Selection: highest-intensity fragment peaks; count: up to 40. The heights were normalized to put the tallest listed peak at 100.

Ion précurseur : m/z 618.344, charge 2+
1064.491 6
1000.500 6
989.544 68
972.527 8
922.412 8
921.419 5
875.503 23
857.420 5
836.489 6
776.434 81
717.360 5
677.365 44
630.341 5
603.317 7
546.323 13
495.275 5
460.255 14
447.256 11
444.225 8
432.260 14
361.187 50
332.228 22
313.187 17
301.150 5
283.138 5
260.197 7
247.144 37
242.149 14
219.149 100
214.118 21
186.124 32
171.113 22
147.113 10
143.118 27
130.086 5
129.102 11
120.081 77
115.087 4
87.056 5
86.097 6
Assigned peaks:
y1: 147.113
y3: 332.228
y4: 447.256
y5: 546.323
y6: 677.365
y7: 776.434
y8: 875.503
y9: 989.544
y9^2+: 495.275
b2: 247.144
b3: 361.187
b4: 460.255
y1-H2O: 129.102
y1-NH3: 130.086
y9-NH3: 972.527
a2: 219.149
a4: 432.260
int. GK: 186.124
int. VN: 214.118
int. DGK: 301.150
int. VNV: 313.187
int. NVVM: 444.225
imm N: 87.056
imm F: 120.081
Best match: FVNVVMVDGKK
Chance of being right: 0.99
Modified residues: none
Calculated monoisotopic mass: 1234.6744 Da
Cleavages seen: 8 of 10
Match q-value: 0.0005
Stretches of unproven order: F1-V2, G9-K10

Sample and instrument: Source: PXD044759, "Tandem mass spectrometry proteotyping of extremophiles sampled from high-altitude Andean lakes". Recorded for this sample: organism: unclassified Chromatiaceae bacterium; strain: isolate SS13; material: cells. Digest: trypsin. The instrument used was Q Exactive HF.